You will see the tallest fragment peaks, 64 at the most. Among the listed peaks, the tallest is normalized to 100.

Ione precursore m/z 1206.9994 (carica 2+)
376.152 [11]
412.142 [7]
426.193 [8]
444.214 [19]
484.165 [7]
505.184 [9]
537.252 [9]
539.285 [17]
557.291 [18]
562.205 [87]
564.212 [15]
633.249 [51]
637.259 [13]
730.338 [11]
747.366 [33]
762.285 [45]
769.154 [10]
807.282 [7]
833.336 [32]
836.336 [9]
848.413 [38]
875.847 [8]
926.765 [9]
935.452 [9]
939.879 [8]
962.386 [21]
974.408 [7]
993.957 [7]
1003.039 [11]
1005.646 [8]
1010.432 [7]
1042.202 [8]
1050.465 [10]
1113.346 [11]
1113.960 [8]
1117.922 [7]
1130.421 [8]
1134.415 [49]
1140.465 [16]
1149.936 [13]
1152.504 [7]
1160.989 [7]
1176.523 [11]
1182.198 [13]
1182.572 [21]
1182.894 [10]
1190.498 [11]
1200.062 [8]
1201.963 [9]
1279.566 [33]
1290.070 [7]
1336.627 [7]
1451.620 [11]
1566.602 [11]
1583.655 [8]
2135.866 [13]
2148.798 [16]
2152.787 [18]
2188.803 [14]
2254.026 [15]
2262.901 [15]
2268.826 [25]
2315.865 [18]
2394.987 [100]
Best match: DNLTLW[+3.9949]TSDTQGDEAEAGEGGEN (fairly high, 90%)
Formula: C96H145N27O46
Calculated monoisotopic mass: 2411.9837 Da
Share of listed intensity explained: 49%
Bonds covered: 15 of 22
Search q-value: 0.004
From protein: 14-3-3 protein zeta/delta (YWHAZ, P63104)
Location: 223-245
Organism: Homo sapiens
Observed mass: 2411.984 Da
Residues the ladder does not order: D1-T4, T10-Q11, G20-N23
Peak identities:
376.152: y4+
505.184: y5+
562.205: y6+
633.249: y7+
762.285: y8+
833.336: y9+
962.386: y10+
1134.415: y12+
444.214: b4+
557.291: b5+
747.366: b6+
848.413: b7+
935.452: b8+
1050.465: b9+
1279.566: b11+
1336.627: b12+
1451.620: b13+
426.193: b4-H2O+
539.285: b5-H2O+
730.338: b6-NH3+
2262.901: b22-H2O+

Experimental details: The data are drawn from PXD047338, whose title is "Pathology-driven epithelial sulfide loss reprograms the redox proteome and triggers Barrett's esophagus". Sample from Homo sapiens. The proteins underwent trypsin digestion. Measured on timsTOF Pro 2.